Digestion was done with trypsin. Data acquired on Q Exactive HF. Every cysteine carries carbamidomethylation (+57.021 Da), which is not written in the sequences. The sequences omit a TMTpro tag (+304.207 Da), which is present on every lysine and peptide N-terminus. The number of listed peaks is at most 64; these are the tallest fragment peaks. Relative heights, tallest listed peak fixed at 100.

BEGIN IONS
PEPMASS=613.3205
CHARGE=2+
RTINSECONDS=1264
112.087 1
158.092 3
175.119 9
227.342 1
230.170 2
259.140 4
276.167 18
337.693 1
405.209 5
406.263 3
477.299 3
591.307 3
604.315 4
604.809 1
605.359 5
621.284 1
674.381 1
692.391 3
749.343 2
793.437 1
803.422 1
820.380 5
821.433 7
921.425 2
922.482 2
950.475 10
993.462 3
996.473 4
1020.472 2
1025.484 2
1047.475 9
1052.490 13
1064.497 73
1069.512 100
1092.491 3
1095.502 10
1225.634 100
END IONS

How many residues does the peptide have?
8 amino acid residues.

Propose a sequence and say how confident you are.
TAQSEETR
Confidence in the match: 99%
Competing matches: none

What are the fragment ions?
- 175.119: y1
- 276.167: y2
- 405.209: y3
- 621.284: y5
- 749.343: y6
- 820.380: y7
- 406.263: b1
- 477.299: b2
- 605.359: b3
- 692.391: b4
- 821.433: b5
- 950.475: b6
- 158.092: y1-NH3
- 259.140: y2-NH3
- 674.381: b4-H2O
- 803.422: b5-H2O
- 793.437: a5
- 922.482: a6
- 604.315: parent-H2O^2+
- 604.809: parent-NH3^2+
- 1225.634: parent
- 112.087: imm(R-NH3)

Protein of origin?
Calcium/calmodulin-dependent protein kinase type II subunit alpha (Camk2a, P11275), residues 446 to 453.